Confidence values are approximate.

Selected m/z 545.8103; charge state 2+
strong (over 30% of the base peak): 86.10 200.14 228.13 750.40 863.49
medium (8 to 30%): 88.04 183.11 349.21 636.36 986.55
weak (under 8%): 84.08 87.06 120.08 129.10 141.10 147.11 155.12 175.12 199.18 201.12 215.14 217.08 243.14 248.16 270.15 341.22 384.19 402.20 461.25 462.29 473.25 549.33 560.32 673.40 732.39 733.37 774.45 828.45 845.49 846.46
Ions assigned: 84.08 Imm-K-NH3 | 86.10 Imm-L/I | 87.06 a1 | 129.10 y1-H2O | 147.11 y1 | 183.11 internal SI-H2O | 200.14 a2 | 201.12 internal SI | 215.14 internal IT | 228.13 b2 | 248.16 y2 | 341.22 b3 | 349.21 y3 | 402.20 internal INSS | 462.29 y4 | 549.33 y5 | 636.36 y6 | 732.39 y7-H2O | 733.37 y7-NH3 | 750.40 y7 | 846.46 y8-NH3 | 863.49 y8
Sequences that fit:
1. NIINSSITTK, 0.99
Modifications: none | Elemental formula: C46H83N13O17 | Mass error: +2.8 ppm | Explained intensity: 83% | Bond coverage: 8 of 9 | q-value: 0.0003 | Source protein: T-complex protein 1 subunit gamma (CCT3, P49368) | Precursor neutral mass: 1089.606 Da | Residues whose order the peaks leave open: N1-I2

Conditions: Taxon: Homo sapiens. The sample: extract: MHC class I immunoprecipitated peptides. Protease: none. The mass spectrometer was orbitrap.